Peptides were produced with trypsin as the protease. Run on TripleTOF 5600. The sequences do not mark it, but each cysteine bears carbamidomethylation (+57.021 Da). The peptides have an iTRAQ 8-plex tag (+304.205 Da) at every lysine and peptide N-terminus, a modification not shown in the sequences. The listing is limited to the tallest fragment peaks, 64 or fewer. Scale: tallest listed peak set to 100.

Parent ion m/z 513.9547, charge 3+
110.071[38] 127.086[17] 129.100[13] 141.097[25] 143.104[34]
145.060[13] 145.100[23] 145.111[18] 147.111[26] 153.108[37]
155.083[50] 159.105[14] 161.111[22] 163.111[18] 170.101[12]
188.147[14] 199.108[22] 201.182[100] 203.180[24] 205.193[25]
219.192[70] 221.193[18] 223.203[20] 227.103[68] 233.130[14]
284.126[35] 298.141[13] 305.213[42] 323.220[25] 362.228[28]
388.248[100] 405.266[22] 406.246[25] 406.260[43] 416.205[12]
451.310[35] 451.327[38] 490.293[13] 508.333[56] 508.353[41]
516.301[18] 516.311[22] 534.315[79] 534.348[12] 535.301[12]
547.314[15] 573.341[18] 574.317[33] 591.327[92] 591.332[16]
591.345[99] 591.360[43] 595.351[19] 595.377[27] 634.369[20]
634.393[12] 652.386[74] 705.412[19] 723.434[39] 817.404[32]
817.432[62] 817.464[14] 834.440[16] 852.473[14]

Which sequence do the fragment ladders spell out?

A precursor at m/z 513.9547 with charge 3+ means a neutral mass of 1538.842 Da.

Take water plus a proton (19.018) as the start and read the y series from the C-terminus:
y1 451.310: +432.292 = K(+304.21)
y2 508.333: +57.023 = G
y3 595.377: +87.044 = S
y4 652.386: +57.009 = G
y5 723.434: +71.048 = A
y6 852.473: +129.039 = E
MH+ - last y ion: 687.38 = residues left unassigned

Series: b; read from: N-terminus; start: a proton (1.007):
b1 406.260: +405.253 = T with the terminal +304.21
b2 534.315: +128.055 = Q
b3 591.345: +57.030 = G
b5 817.432: +226.087 = maybe E + P; order not shown

Across the two ladders, b 591.345 to the complement of y 852.473: 97.04 = P

The peptide in the match is TQGPEAGSGK, at 1538.851 Da by calculation.

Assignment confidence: firm
Fragment matches: 591.35: b3 | 534.32: b2 | 652.39: y4 | 817.43: b5 | 508.33: y2 | 406.26: b1 | 305.21: cleaved tag | 723.43: y5 | 284.13: int. GPE | 451.31: y1 | 574.32: b3-NH3 | 595.38: y3 | 516.31: b2-H2O | 705.41: y5-H2O | 573.34: b3-H2O | 852.47: y6 | 298.14: int. PEA | 634.39: y4-H2O